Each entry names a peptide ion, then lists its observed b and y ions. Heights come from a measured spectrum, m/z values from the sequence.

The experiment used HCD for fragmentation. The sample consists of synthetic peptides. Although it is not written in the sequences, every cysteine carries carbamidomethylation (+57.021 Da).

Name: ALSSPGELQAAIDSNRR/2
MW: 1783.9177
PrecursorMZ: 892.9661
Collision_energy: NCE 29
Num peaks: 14
175.119 40 y1
185.128 14 b2
532.295 100 y4
572.315 20 y10++
642.309 9 b7
647.322 7 y5
713.873 49 y13++
757.390 16 y14++
800.906 21 y15++
857.448 7 y16++
883.452 8 b9
1025.526 9 b11
1253.637 19 b13
1610.813 11 b16

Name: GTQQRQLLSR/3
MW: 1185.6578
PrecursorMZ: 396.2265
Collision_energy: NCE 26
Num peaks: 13
159.076 9 b2
175.119 5 y1
262.151 11 y2
375.235 22 y3
386.743 12 y6++
450.772 42 y7++
488.319 9 y4
506.780 19 b9++
514.802 100 y8++
565.325 1 y9++
571.295 2 b5
616.378 5 y5
699.353 2 b6

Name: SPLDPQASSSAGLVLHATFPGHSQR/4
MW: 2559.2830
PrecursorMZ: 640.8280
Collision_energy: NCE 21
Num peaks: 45
185.092 7 b2
264.138 2 y4++
298.176 8 b3
341.175 10 y6++
379.856 2 y10+++
390.210 3 y3
413.203 44 b4
414.709 1 y7++
417.551 3 y11+++
450.574 2 y12+++
465.233 1 y8++
500.752 3 y9++
507.276 4 y14+++
527.268 2 y4
530.955 3 y15+++
559.966 4 y16+++
569.281 15 y10++
584.290 3 y5
588.976 6 y17+++
617.987 7 y18+++
625.823 16 y11++
638.314 6 b6
675.357 13 y12++
681.343 7 y6
684.352 2 y20+++
709.352 7 b7
716.703 100 y21+++
724.367 3 b22+++
731.899 6 y13++
755.045 22 y22+++
760.410 30 y14++
792.740 9 y23+++
795.929 12 y15++
816.423 5 b17++
828.411 1 y7
839.445 9 y16++
866.947 3 b18++
882.961 9 y17++
926.477 5 y18++
940.481 4 b19++
961.995 6 y19++
970.448 3 b10
1017.518 1 b21++
1098.506 4 b12
1211.590 2 b13

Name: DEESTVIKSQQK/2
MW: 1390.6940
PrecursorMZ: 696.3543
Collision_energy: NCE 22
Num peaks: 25
147.113 26 y1
245.077 46 b2
275.171 20 y2
374.119 35 b3
403.230 11 y3
461.151 17 b4
466.282 8 y8++
490.262 74 y4
509.798 66 y9++
562.199 12 b5
574.320 100 y10++
618.357 74 y5
623.302 6 b11++
638.841 94 y11++
661.268 39 b6
731.441 99 y6
774.352 26 b7
830.509 36 y7
902.447 5 b8
931.557 27 y8
989.479 7 b9
1018.589 25 y9
1117.537 11 b10
1147.632 7 y10
1245.596 15 b11

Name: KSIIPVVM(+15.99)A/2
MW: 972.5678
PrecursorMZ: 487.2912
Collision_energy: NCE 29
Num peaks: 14
216.134 4 b2
237.090 80 y2
270.181 6 b5++
319.715 4 b6++
329.218 7 b3
336.159 30 y3
369.250 16 b7++
442.302 62 b4
442.767 4 b8++
532.280 59 y5
539.355 8 b5
638.424 66 b6
737.492 100 b7
884.527 5 b8

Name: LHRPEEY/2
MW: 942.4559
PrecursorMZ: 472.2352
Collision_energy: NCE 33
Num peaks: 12
182.081 42 y1
251.150 24 b2
311.124 3 y2
317.177 6 b5++
381.698 11 b6++
407.251 10 b3
415.693 100 y6++
537.219 12 y4
633.347 13 b5
693.320 64 y5
762.389 17 b6
830.379 38 y6

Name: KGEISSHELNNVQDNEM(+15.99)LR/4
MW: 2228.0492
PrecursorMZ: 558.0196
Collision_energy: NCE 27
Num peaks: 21
175.119 4 y1
288.203 3 y2
339.666 2 y5++
370.190 1 b7++
403.867 2 b11+++
428.250 2 b4
434.712 5 b8++
435.238 4 y3
461.208 4 y7++
491.254 7 b9++
548.275 32 b10++
564.281 5 y4
598.947 1 b16+++
605.297 100 b11++
654.831 22 b12++
678.324 9 y5
718.860 2 b13++
793.351 23 y6
868.416 2 b8
921.409 21 y7
981.500 1 b9

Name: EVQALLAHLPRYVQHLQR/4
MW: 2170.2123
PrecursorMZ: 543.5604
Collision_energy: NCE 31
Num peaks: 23
175.119 10 y1
229.118 8 b2
277.164 4 y4++
303.178 4 y2
357.177 4 b3
416.262 8 y3
428.214 1 b4
437.254 3 y10+++
482.941 40 y11+++
506.620 42 y12+++
544.314 100 y13+++
553.320 6 y4
582.009 36 y14+++
598.836 67 y9++
605.688 49 y15+++
648.374 8 y16+++
655.378 48 y10++
681.379 6 y5
723.907 53 y11++
759.426 61 y12++
815.968 37 y13++
872.510 16 y14++
908.029 6 y15++

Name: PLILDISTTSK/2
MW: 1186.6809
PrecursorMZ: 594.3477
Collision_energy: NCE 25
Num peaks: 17
147.113 2 y1
211.144 100 b2
234.145 4 y2
324.228 48 b3
335.193 3 y3
436.240 5 y4
437.312 12 b4
489.279 2 y9++
523.272 13 y5
545.821 1 y10++
552.339 12 b5
636.356 17 y6
665.423 3 b6
751.383 44 y7
864.467 78 y8
977.551 95 y9
1090.635 16 y10

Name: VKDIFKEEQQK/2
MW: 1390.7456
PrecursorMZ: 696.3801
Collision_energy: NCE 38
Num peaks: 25
147.113 38 y1
228.171 59 b2
275.171 22 y2
331.161 5 y5++
343.198 100 b3
395.209 5 y6++
403.230 20 y3
456.282 15 b4
468.743 13 y7++
525.285 7 y8++
532.273 59 y4
582.798 21 y9++
603.350 7 b5
623.327 2 b10++
646.846 29 y10++
661.315 77 y5
731.445 5 b6
789.410 76 y6
860.488 5 b7
936.479 94 y7
989.530 7 b8
1049.563 31 y8
1117.589 7 b9
1164.589 69 y9
1292.684 3 y10

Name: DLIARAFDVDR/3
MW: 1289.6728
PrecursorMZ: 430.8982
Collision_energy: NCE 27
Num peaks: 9
175.119 7 y1
229.118 9 b2
389.214 7 y3
439.728 2 y7++
475.246 40 y8++
504.241 3 y4
531.788 100 y9++
651.310 1 y5
722.347 2 y6

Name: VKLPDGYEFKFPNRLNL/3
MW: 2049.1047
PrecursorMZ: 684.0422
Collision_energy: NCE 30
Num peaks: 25
132.102 7 y1
228.171 45 b2
246.145 1 y2
341.255 35 b3
363.716 4 y6++
437.251 2 y7++
501.298 2 y8++
574.832 3 y9++
629.373 2 y5
639.354 2 y10++
662.850 1 b11++
726.426 50 y6
749.396 18 y12++
806.910 5 y13++
855.436 100 y14++
873.494 29 y7
902.462 3 b8
902.991 3 b15++
911.978 47 y15++
976.025 3 y16++
1001.589 8 y8
1049.530 2 b9
1148.657 8 y9
1277.700 4 y10
1497.785 1 y12

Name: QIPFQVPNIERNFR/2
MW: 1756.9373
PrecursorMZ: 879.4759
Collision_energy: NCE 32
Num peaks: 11
175.119 12 y1
242.150 12 b2
436.230 4 y3
523.281 8 y8++
572.815 4 y9++
592.331 8 y4
758.905 100 y12++
815.447 8 y13++
1045.554 19 y8
1144.622 8 y9
1516.802 15 y12